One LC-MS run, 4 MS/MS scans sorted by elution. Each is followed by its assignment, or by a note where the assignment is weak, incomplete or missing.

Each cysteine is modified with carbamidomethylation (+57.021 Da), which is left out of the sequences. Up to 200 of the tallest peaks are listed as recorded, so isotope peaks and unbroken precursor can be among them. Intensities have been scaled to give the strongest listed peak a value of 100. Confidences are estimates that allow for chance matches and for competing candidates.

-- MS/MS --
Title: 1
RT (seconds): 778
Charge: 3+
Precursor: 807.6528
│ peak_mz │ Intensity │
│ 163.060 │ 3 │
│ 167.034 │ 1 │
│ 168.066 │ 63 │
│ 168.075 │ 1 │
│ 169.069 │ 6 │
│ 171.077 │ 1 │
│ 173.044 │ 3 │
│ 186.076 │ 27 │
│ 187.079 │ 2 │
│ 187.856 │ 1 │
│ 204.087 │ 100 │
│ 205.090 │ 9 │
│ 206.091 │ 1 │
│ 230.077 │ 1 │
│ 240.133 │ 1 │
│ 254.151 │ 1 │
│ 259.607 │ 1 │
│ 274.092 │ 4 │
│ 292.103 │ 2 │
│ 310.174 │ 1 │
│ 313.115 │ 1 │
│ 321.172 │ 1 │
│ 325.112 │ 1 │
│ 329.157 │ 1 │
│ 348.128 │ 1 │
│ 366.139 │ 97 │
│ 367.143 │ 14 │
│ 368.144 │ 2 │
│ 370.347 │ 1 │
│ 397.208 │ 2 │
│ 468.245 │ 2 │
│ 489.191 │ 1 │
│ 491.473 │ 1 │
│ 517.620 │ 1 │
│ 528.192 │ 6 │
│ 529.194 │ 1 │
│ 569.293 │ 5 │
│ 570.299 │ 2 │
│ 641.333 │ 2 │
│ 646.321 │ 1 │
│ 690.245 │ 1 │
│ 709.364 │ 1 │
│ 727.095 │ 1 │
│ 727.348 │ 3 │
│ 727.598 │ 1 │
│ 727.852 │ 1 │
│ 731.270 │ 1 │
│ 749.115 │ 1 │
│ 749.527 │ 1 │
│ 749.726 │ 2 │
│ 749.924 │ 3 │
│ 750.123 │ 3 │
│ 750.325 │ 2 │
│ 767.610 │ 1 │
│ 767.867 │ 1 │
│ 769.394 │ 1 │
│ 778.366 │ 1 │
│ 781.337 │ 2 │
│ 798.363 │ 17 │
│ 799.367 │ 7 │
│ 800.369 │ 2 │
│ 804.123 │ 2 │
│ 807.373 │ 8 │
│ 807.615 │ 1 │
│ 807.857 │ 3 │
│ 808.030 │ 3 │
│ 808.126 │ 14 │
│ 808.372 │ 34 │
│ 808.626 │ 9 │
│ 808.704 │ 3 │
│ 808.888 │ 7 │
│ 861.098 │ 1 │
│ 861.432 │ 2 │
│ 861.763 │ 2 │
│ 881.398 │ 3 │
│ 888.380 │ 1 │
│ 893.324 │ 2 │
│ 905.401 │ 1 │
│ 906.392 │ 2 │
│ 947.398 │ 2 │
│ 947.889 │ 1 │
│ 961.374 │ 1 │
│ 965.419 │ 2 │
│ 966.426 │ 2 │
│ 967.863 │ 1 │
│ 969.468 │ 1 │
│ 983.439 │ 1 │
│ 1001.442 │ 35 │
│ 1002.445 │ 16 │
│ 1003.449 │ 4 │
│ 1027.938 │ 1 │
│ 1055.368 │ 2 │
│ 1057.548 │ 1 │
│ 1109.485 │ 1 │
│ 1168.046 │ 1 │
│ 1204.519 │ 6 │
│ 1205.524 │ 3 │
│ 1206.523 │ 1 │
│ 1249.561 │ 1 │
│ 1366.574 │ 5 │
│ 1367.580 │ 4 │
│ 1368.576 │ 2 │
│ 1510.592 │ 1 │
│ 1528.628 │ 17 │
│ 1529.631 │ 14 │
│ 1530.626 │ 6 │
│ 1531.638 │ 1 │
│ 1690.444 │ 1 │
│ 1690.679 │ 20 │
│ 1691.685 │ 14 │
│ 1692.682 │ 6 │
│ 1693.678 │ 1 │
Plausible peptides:
  NDTASYK plus an N-glycan near 1623 Da; its composition is open 90%
Marked peaks:
- HexNAc-2H2O, 168.066
- HexNAc-2H2O isotope, 169.069
- HexNAc-H2O, 186.076
- HexNAc-H2O isotope, 187.079
- HexNAc, 204.087
- HexNAc isotope, 205.090
- y2, 310.174
- HexHexNAc, 366.139
- HexHexNAc isotope, 367.143
- HexHexNAc 2nd isotope, 368.144
- y3, 397.208
- y4, 468.245
- Hex2HexNAc, 528.192
- Hex2HexNAc isotope, 529.194
- y5, 569.293
- y5 isotope, 570.299
- Y0, 798.363
- Y0 isotope, 799.367
- Y0 2nd isotope, 800.369
- Y1, 1001.442
- Y1 isotope, 1002.445
- Y1 2nd isotope, 1003.449
- Y2, 1204.519
- Y2 isotope, 1205.524
- Y2 2nd isotope, 1206.523
- Y3, 1366.574
- Y3 isotope, 1367.580
- Y3 2nd isotope, 1368.576
- Y4, 1528.628
- Y4 isotope, 1529.631
- Y4 2nd isotope, 1530.626
- Y4 3rd isotope, 1531.638
- Y5, 1690.679
- Y5 isotope, 1691.685
- Y5 2nd isotope, 1692.682
- Y5 3rd isotope, 1693.678

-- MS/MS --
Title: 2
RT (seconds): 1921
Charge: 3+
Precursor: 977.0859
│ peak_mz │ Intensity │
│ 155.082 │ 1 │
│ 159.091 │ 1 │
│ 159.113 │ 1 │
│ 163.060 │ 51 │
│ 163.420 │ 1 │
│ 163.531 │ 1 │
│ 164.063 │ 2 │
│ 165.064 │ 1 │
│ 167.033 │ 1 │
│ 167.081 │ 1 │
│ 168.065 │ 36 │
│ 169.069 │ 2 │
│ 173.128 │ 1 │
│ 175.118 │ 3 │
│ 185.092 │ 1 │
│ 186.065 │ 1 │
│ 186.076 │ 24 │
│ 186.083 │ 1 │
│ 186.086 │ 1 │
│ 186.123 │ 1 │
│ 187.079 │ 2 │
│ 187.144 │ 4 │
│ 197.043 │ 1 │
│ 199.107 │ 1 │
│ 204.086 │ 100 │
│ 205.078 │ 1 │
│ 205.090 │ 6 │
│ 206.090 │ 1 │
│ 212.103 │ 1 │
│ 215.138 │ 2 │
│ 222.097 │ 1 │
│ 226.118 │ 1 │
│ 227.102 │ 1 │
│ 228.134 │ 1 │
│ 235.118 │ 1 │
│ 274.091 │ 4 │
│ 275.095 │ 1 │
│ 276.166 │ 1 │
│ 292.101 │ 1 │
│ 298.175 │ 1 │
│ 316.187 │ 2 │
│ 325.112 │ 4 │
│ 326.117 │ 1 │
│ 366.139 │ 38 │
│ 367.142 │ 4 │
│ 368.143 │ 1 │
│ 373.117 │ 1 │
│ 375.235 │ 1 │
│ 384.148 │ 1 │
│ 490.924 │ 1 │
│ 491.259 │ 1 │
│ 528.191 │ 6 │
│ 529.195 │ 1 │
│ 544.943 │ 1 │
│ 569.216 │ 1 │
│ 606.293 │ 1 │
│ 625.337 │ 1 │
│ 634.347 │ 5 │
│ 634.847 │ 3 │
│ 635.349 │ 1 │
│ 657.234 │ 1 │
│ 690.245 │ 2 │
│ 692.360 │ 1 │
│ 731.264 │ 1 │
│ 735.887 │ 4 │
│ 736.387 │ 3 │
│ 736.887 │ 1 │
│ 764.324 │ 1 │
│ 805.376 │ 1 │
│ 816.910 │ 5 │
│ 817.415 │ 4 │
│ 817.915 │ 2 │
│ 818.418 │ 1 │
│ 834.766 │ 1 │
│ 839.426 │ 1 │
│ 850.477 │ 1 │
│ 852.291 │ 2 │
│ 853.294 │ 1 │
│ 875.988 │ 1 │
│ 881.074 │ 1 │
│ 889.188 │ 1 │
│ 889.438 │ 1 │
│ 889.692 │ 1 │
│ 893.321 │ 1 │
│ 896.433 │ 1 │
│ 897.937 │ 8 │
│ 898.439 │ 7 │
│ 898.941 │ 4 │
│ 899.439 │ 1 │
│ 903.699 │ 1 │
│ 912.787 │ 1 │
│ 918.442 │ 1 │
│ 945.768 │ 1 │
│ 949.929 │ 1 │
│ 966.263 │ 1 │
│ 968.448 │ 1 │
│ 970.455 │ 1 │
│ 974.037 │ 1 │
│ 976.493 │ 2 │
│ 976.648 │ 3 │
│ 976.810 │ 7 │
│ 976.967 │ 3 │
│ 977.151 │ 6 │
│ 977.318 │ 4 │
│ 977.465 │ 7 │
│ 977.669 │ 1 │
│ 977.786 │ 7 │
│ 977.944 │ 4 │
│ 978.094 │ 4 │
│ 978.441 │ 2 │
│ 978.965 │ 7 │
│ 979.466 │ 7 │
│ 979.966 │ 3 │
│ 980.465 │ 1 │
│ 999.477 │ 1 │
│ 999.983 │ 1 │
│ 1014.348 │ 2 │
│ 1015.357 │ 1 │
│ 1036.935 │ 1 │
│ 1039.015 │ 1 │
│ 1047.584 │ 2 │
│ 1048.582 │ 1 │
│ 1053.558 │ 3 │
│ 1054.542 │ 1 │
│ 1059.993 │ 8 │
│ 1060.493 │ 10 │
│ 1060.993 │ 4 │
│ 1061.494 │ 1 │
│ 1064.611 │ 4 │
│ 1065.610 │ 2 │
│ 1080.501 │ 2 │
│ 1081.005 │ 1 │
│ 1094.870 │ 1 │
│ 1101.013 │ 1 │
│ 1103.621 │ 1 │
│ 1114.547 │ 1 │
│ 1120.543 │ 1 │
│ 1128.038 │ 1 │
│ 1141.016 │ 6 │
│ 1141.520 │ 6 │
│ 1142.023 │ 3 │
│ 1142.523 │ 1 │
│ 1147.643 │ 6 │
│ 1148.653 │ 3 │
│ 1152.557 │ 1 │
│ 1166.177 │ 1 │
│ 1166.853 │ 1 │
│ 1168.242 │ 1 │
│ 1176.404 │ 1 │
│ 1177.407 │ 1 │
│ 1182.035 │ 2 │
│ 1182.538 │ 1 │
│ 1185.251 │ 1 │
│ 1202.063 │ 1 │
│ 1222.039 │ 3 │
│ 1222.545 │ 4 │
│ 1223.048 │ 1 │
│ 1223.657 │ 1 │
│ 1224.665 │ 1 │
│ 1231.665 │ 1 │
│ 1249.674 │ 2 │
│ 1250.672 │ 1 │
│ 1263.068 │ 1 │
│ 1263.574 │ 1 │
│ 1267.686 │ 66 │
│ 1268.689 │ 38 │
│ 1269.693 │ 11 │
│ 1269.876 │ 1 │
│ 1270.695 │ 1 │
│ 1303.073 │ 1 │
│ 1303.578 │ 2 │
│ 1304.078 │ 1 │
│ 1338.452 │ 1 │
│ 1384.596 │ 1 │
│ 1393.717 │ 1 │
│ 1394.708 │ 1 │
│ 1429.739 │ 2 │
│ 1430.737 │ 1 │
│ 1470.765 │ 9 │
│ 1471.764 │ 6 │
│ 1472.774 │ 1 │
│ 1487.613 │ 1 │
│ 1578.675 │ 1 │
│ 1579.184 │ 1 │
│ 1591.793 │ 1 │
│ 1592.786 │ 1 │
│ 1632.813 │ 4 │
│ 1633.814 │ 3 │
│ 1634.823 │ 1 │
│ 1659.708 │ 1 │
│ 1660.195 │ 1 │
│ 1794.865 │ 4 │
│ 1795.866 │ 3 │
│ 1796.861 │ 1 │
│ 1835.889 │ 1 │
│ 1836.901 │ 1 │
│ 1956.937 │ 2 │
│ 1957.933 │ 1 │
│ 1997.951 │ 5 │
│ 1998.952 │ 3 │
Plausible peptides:
  TLTLFN(HexNAc2Hex9)VTR 90%
Chemical formula: C118H197N15O69
Marked peaks:
- HexNAc-2H2O, 168.065
- HexNAc-2H2O isotope, 169.069
- y1, 175.118
- HexNAc-H2O, 186.076
- a2, 187.144
- HexNAc, 204.086
- HexNAc isotope, 205.090
- HexNAc 2nd isotope, 206.090
- b2, 215.138
- y2, 276.166
- b3, 316.187
- HexHexNAc, 366.139
- HexHexNAc isotope, 367.142
- HexHexNAc 2nd isotope, 368.143
- Hex2HexNAc, 528.191
- Hex2HexNAc isotope, 529.195
- Y1^2+, 634.347
- Y1^2+ isotope, 634.847
- Y1^2+ 2nd isotope, 635.349
- Y2^2+, 735.887
- Y2^2+ isotope, 736.387
- Y2^2+ 2nd isotope, 736.887
- Y3^2+, 816.910
- Y3^2+ isotope, 817.415
- Y3^2+ 2nd isotope, 817.915
- Y3^2+ 3rd isotope, 818.418
- Y4^2+, 897.937
- Y4^2+ isotope, 898.439
- Y4^2+ 2nd isotope, 898.941
- Y4^2+ 3rd isotope, 899.439
- Y5^2+, 978.965
- Y5^2+ isotope, 979.466
- Y5^2+ 2nd isotope, 979.966
- Y5^2+ 3rd isotope, 980.465
- Y0, 1064.611
- Y0 isotope, 1065.610
- Y1, 1267.686
- Y1 isotope, 1268.689
- Y1 2nd isotope, 1269.693
- Y1 3rd isotope, 1270.695
- Y2, 1470.765
- Y2 isotope, 1471.764
- Y2 2nd isotope, 1472.774
- Y3, 1632.813
- Y3 isotope, 1633.814
- Y3 2nd isotope, 1634.823
- Y4, 1794.865
- Y4 isotope, 1795.866
- Y4 2nd isotope, 1796.861
- Y5, 1956.937
- Y5 isotope, 1957.933

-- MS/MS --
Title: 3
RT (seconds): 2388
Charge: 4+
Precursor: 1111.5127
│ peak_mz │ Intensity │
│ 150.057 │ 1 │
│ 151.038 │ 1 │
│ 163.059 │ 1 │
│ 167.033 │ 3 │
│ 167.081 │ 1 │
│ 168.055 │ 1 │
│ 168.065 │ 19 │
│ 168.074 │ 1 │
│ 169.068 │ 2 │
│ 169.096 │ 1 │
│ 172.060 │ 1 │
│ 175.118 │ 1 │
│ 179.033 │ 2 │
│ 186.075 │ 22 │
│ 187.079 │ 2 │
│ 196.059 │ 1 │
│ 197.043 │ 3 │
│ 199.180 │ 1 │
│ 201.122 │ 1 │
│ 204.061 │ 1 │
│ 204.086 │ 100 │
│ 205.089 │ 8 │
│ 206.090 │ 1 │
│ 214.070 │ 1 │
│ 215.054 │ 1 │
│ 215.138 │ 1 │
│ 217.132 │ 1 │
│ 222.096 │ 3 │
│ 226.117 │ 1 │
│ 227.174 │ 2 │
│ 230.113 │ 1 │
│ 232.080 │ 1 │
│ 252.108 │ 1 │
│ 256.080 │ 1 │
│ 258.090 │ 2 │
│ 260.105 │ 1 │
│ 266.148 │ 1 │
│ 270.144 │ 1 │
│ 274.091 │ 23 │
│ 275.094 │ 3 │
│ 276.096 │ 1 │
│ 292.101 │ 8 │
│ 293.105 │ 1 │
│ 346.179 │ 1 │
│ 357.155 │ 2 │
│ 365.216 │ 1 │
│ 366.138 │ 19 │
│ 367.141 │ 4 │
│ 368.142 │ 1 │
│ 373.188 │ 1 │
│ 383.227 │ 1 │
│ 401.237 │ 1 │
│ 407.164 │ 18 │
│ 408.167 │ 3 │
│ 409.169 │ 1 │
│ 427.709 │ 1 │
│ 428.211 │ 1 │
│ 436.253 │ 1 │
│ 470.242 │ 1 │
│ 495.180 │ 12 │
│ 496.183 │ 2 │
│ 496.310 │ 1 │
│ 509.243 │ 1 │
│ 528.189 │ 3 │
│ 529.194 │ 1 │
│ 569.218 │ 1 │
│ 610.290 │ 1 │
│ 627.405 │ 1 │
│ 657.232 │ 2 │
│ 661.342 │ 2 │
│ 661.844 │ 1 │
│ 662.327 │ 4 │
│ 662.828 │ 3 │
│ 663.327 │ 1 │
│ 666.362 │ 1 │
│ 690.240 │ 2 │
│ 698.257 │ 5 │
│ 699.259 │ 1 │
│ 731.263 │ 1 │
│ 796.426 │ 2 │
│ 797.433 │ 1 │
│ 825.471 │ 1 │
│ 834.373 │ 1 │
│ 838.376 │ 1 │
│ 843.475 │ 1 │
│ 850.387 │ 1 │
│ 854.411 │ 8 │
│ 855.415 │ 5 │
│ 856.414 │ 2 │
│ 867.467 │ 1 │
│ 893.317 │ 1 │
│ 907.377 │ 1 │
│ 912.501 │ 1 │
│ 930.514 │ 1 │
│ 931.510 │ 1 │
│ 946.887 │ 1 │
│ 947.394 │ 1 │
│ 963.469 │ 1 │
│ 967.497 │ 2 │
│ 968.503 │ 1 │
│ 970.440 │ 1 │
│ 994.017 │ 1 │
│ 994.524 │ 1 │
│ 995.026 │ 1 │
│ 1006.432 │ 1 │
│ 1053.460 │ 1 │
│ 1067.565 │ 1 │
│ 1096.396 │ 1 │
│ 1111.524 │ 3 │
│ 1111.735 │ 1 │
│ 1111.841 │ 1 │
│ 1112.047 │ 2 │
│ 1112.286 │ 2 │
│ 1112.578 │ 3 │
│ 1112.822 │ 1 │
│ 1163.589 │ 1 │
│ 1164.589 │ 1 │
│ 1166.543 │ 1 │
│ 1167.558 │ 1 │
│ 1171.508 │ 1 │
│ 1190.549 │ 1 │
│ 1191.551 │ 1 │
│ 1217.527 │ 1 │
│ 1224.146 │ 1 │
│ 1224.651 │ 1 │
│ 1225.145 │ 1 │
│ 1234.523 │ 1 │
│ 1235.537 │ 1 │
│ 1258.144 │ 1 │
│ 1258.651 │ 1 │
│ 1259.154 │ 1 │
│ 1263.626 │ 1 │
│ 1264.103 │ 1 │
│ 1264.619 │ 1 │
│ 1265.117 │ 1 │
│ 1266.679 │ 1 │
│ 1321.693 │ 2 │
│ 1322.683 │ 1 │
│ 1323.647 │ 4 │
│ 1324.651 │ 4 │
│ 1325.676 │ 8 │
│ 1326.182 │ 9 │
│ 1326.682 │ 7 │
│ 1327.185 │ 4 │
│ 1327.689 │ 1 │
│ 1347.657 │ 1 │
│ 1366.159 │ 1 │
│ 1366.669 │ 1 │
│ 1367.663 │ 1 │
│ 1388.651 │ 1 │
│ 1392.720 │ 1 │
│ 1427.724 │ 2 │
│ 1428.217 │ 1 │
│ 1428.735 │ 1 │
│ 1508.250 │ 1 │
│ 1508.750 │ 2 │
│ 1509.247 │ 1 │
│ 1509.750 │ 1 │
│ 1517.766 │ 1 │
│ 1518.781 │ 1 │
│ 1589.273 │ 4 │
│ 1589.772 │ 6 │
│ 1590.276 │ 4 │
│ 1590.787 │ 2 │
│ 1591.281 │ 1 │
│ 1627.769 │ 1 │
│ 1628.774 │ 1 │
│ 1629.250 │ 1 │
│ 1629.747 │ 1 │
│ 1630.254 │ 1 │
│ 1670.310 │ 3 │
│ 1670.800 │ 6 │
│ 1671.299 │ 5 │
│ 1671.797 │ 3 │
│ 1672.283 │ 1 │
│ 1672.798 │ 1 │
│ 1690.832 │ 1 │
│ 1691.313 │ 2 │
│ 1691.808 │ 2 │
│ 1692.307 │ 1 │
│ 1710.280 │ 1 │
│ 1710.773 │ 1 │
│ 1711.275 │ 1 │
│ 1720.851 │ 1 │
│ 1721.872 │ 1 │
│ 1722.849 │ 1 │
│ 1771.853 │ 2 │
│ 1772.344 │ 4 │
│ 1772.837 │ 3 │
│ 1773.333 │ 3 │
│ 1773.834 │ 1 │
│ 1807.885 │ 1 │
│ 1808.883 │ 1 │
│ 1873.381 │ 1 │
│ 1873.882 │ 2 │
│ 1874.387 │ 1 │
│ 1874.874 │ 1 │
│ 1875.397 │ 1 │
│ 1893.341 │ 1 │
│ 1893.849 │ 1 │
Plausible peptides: no reliable match

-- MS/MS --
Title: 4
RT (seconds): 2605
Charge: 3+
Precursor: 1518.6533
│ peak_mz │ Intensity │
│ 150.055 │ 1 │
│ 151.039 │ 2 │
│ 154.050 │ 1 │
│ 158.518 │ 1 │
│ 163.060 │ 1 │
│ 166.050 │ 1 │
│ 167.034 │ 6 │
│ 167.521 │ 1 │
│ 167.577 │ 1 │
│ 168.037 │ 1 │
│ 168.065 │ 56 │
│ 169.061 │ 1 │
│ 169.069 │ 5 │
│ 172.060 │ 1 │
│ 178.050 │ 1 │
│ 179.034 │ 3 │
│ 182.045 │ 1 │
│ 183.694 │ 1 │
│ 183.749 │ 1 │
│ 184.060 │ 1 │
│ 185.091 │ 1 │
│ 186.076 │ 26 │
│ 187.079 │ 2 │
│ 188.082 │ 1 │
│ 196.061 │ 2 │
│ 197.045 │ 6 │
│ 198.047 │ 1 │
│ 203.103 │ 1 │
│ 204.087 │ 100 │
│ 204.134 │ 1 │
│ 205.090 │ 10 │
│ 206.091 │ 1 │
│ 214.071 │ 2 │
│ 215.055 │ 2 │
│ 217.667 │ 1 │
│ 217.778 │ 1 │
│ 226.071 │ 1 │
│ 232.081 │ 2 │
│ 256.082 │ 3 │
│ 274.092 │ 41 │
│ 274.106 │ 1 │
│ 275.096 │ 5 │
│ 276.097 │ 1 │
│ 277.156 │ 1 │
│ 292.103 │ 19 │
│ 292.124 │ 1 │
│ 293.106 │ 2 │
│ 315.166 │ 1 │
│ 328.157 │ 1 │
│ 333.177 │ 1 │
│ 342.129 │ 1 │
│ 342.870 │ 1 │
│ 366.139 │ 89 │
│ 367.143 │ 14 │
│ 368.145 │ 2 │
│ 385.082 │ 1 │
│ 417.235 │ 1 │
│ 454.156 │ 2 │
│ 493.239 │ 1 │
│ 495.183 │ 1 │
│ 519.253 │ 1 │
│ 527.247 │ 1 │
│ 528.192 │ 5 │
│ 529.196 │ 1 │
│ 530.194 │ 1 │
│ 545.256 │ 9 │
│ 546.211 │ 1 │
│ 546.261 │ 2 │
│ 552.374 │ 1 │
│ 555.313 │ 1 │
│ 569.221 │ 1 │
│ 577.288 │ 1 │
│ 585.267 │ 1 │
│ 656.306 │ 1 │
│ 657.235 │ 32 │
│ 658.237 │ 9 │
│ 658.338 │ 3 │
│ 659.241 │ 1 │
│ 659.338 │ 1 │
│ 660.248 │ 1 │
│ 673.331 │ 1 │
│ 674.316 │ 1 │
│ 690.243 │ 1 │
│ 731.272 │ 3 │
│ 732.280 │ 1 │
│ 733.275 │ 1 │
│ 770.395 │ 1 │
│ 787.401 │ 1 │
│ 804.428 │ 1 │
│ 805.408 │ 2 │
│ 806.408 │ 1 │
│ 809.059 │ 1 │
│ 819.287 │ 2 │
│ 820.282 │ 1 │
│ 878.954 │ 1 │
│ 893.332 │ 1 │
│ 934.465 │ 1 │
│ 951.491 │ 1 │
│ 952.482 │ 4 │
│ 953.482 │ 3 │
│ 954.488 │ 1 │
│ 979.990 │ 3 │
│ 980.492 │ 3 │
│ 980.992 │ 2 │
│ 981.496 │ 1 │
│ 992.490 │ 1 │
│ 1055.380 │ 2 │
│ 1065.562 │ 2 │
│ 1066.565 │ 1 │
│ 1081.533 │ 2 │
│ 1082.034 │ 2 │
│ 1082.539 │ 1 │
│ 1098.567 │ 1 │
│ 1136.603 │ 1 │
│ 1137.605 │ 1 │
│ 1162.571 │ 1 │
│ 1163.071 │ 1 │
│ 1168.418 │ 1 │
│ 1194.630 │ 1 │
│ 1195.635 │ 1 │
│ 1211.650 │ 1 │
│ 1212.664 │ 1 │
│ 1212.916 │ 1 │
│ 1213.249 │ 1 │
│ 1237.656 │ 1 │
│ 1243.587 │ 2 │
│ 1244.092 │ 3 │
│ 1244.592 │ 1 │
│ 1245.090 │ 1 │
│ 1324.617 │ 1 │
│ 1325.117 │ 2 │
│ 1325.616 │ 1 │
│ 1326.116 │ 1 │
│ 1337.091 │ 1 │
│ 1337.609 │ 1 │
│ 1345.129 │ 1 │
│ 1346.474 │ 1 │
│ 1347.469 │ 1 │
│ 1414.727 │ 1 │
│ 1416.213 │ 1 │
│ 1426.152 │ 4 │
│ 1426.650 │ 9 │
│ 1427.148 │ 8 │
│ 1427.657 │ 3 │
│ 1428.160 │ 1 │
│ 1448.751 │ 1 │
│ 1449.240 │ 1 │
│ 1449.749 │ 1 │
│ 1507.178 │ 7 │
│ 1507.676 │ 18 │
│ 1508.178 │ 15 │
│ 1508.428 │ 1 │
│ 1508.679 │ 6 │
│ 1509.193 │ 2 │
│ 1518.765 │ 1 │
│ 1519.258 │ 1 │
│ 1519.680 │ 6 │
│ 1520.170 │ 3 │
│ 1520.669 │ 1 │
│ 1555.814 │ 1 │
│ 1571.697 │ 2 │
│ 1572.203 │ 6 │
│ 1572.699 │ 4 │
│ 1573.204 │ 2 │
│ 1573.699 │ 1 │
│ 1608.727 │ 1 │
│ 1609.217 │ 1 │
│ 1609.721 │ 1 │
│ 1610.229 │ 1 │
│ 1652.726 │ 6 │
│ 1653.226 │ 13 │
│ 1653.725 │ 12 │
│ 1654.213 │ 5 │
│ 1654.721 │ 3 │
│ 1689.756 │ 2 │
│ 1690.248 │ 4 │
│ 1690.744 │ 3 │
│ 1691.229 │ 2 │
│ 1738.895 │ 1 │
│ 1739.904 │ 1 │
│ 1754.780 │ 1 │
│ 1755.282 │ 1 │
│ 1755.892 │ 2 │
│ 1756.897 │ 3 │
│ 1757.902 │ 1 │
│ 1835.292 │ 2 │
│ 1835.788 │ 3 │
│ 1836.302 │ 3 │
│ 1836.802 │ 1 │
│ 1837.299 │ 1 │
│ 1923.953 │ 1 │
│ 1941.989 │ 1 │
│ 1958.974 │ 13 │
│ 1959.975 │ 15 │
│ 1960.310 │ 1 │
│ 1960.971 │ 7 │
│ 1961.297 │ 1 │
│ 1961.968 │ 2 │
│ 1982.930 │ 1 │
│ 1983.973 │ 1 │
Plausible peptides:
  YLGNATAIFFLPDEGK, glycosylated (about 2798 Da of glycan, composition uncertain) 90%
Marked peaks:
- HexNAc-2H2O, 168.065
- HexNAc-2H2O isotope, 169.069
- HexNAc-H2O, 186.076
- HexNAc-H2O isotope, 187.079
- HexNAc-H2O 2nd isotope, 188.082
- HexNAc, 204.087
- HexNAc isotope, 205.090
- HexNAc 2nd isotope, 206.091
- NeuAc-H2O, 274.092
- NeuAc-H2O isotope, 275.096
- NeuAc-H2O 2nd isotope, 276.097
- NeuAc, 292.103
- NeuAc isotope, 293.106
- y3-H2O, 315.166
- internal PDE, 342.129
- HexHexNAc, 366.139
- HexHexNAc isotope, 367.143
- HexHexNAc 2nd isotope, 368.145
- y5-H2O, 527.247
- Hex2HexNAc, 528.192
- Hex2HexNAc isotope, 529.196
- y5, 545.256
- y5 isotope, 546.261
- HexHexNAcNeuAc, 657.235
- HexHexNAcNeuAc isotope, 658.237
- y6, 658.338
- HexHexNAcNeuAc 2nd isotope, 659.241
- y6 isotope, 659.338
- HexHexNAcNeuAc 3rd isotope, 660.248
- b7-NH3, 674.316
- b8-NH3, 787.401
- y7, 805.408
- y7 isotope, 806.408
- b9, 951.491
- y8, 952.482
- y8 isotope, 953.482
- y8 2nd isotope, 954.488
- Y1^2+, 979.990
- Y1^2+ isotope, 980.492
- Y1^2+ 2nd isotope, 980.992
- Y1^2+ 3rd isotope, 981.496
- y9, 1065.562
- y9 isotope, 1066.565
- b10-NH3, 1081.533
- b10-NH3 isotope, 1082.539
- y10, 1136.603
- y10 isotope, 1137.605
- b11-NH3, 1194.630
- b11-NH3 isotope, 1195.635
- b11, 1211.650
- y11, 1237.656
- Y4^2+, 1243.587
- Y4^2+ isotope, 1244.092
- Y4^2+ 2nd isotope, 1244.592
- Y4^2+ 3rd isotope, 1245.090
- Y5^2+, 1324.617
- Y5^2+ isotope, 1325.117
- Y5^2+ 2nd isotope, 1325.616
- Y5^2+ 3rd isotope, 1326.116
- Y0, 1755.892
- Y0 isotope, 1756.897
- Y0 2nd isotope, 1757.902
- Y1, 1958.974
- Y1 isotope, 1959.975
- Y1 2nd isotope, 1960.971
- Y1 3rd isotope, 1961.968

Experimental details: The peptides result from digestion with trypsin. Note that fragmentation was by HCD.